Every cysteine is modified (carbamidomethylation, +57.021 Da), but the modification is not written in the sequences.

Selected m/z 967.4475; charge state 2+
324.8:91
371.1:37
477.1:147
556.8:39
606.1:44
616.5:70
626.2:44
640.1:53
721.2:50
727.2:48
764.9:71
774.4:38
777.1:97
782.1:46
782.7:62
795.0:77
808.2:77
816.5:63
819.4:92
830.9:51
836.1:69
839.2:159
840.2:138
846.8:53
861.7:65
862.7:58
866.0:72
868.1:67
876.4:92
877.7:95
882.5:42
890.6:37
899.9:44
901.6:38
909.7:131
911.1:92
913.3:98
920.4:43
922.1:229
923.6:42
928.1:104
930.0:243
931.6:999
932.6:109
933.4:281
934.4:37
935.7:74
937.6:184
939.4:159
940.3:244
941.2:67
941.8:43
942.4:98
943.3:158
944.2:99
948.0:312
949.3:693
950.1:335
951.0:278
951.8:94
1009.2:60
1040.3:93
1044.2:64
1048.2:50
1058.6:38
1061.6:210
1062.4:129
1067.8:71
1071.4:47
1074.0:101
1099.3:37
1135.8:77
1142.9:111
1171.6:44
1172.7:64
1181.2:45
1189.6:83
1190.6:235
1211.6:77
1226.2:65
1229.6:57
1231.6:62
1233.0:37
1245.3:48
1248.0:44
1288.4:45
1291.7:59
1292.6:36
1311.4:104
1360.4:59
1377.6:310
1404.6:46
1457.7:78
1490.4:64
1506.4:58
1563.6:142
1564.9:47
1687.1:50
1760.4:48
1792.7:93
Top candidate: EQIGESTQQGGNVESTNR (confident)
Modified residues: none; Chemical formula: C75H124N26O34; Calculated mass: 1932.8773 Da; Precursor mass error: +1.6 ppm; Intensity explained: 21%; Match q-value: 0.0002; Protein's organism: Ceratopteris richardii
Assigned peaks: 477.1 [y4], 606.1 [y5], 819.4 [y7], 876.4 [y8], 933.4 [y9], 1061.6 [y10], 1189.6 [y11], 1377.6 [y13], 1563.6 [y15], 839.2 [y16++], 371.1 [b3], 1058.6 [b10], 1229.6 [b12], 1457.7 [b14], 1171.6 [y11-H2O], 626.2 [b6-H2O], 727.2 [b7-H2O], 1040.3 [b10-H2O], 1211.6 [b12-H2O], 1311.4 [b13-NH3], 934.4 [y9 isotope]

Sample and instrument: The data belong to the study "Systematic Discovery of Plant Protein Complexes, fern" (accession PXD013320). The material is from Ceratopteris richardii. Enzyme: trypsin. Tandem mass spectra were obtained on Orbitrap Fusion. Low-resolution MS/MS; allow 0.5 m/z on fragment masses.